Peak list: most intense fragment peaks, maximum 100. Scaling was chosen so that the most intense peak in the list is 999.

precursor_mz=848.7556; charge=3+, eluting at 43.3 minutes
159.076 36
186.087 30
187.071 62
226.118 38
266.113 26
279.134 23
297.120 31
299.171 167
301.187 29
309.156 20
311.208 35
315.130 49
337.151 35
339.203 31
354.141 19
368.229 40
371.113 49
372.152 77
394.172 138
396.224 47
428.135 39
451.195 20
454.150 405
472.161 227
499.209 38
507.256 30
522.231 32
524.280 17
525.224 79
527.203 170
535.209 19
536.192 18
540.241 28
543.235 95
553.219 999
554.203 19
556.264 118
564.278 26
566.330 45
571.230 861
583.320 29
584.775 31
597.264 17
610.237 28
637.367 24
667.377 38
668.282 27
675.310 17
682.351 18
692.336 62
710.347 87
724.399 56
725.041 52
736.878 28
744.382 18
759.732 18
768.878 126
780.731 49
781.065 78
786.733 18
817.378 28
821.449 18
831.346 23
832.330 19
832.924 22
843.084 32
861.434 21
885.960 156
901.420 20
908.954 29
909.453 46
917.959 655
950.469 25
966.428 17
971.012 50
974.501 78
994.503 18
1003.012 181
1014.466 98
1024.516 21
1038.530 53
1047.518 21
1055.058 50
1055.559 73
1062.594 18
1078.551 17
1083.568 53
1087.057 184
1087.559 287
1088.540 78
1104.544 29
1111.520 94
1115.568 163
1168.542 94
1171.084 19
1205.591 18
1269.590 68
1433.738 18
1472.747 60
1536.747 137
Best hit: GEQGPAGLP[Oxidation]GKPGLTGPP[Oxidation]GNM[Oxidation]GPQGPK
Estimated confidence: highly likely, 85%
PTMs: oxidation on P9, oxidation on P18 and oxidation on M21
Molecular formula: C108H174N32O37S
Theoretical neutral mass: 2543.2438 Da
Backbone bonds with an ion: 17 of 26
Protein: Collagen alpha-1(X) chain (COL10A1, Q03692)
Location: 323-349
Organism: Homo sapiens
Precursor neutral mass: 2543.245 Da
Interpreted peaks: 159.076 [a2], 187.071 [b2], 226.118 [int(GPA)], 297.120 [b3-H2O], 299.171 [int(P[Oxidation]GK)], 301.187 [y3], 315.130 [b3], 339.203 [int(PAGL)], 354.141 [b4-H2O], 372.152 [b4], 396.224 [int(P[Oxidation]GKP)], 451.195 [b5-H2O], 522.231 [b6-H2O], 540.241 [b6], 556.264 [y11^2], 566.330 [int(P[Oxidation]GKPGL)], 583.320 [y6], 584.775 [y12^2], 597.264 [b7], 682.351 [a8], 692.336 [b8-H2O], 710.347 [b8], 736.878 [y16-CH4SO^2], 768.878 [y16^2], 786.733 [y25^3], 832.924 [y17^2], 843.084 [parent-NH3^3], 861.434 [y18^2], 885.960 [y19-CH4SO^2], 901.420 [y9], 908.954 [y19-H2O^2], 909.453 [y19-NH3^2], 917.959 [y19^2], 950.469 [y10-CH4SO], 971.012 [y21-CH4SO^2], 974.501 [y20^2], 994.503 [y21-NH3^2], 1003.012 [y21^2], 1014.466 [y10], 1038.530 [y22^2], 1047.518 [y11-CH4SO], 1055.058 [y23-CH4SO^2], 1055.559 [y23-CH4SO^2 isotope], 1078.551 [y23-NH3^2], 1083.568 [y24-CH4SO^2], 1087.057 [y23^2], 1087.559 [b12-H2O], 1088.540 [b12-NH3], 1104.544 [y12-CH4SO], 1111.520 [y11], 1115.568 [y24^2], 1168.542 [y12], 1171.084 [y25-NH3^2], 1205.591 [y13-CH4SO], 1269.590 [y13], 1433.738 [b16], 1472.747 [y16-CH4SO], 1536.747 [y16]

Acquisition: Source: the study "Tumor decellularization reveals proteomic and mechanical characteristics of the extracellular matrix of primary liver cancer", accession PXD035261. Sample origin: Homo sapiens. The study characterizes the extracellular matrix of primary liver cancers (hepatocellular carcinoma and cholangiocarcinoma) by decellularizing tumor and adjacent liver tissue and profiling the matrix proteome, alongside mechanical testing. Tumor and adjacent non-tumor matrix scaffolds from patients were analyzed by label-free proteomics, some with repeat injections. Digest: trypsin. Recorded with HCD fragmentation (instrument: Orbitrap Fusion Lumos).